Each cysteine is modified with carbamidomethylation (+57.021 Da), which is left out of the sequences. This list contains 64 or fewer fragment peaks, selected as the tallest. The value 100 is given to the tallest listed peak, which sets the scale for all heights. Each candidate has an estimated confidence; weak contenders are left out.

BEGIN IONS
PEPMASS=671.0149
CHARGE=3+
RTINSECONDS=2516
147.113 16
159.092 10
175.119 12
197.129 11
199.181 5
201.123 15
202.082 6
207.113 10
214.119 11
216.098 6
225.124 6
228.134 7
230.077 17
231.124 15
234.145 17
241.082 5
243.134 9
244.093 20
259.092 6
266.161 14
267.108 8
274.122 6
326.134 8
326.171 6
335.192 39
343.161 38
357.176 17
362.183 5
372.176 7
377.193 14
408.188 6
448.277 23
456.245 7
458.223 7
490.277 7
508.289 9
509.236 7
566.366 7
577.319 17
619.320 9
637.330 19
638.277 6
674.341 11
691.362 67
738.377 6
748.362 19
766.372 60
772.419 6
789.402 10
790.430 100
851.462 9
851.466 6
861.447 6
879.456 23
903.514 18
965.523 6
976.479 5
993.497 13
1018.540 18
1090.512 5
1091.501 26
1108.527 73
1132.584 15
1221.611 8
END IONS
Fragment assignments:
y1 +K	147.113
y2 +S	234.145
y3 +T	335.192
y4 +L	448.277
y5 +E	577.319
y6 +N	691.362
y7 +V	790.430
y8 +I	903.514
y9 +D	1018.540
y10 +N	1132.584
b2 +KH	266.161
b4 +EL	508.289
b5 +E	637.330
b6 +E	766.372
b7 +I	879.456
b8 +N	993.497
b9 +D	1108.527
b10 +I	1221.611
y6-NH3	674.341
y7-H2O	772.419
b3-H2O	377.193
b4-H2O	490.277
b5-H2O	619.320
b6-H2O	748.362
b7-H2O	861.447
b8-NH3	976.479
b9-H2O	1090.512
b9-NH3	1091.501
a6	738.377
a7	851.462
int ND-CO	202.082
int VN	214.119
int NE-CO	216.098
int EL-H2O	225.124
int IN	228.134
int ND	230.077
int EE-H2O	241.082
int EL	243.134
int NE	244.093
int EE	259.092
int HE	267.108
int IND	343.161
int EIN	357.176
int ELE	372.176
int INDI	456.245
int NELT	458.223
int HELE	509.236
Best hit: KHELEEINDIVNELTSK 0.98
Chemical formula: C86H143N23O32
Precursor error: -2.0 ppm
Share of listed intensity explained: 86%
Backbone bonds with an ion: 14 of 16
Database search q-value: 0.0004
Species: Plasmodium falciparum

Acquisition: Taxon: Plasmodium falciparum 3D7. The sample: strain: 3D7; genotype: PfMed31 HA-tagged; treatment: bait: PfMed31-HA. The proteins underwent trypsin digestion. For these measurements the instrument was Q Exactive.